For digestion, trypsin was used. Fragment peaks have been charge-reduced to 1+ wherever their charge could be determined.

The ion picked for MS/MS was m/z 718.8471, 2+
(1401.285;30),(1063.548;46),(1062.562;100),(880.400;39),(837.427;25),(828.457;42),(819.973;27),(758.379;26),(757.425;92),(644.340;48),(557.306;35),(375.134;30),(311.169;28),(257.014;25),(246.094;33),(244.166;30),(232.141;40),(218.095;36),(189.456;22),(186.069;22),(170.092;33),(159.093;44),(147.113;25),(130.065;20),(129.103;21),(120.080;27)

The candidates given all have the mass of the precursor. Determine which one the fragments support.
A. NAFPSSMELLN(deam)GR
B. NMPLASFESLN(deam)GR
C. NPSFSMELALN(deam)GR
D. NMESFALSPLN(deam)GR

Candidate D, NMESFALSPLN(deam)GR.

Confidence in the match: 98%
What each peak is: 120.080: immonium F; 218.095: a2; 232.141: y2; 246.094: b2; 375.134: b3; 557.306: y5; 644.340: y6; 757.425: y7; 828.457: y8; 880.400: b8; 1062.562: y10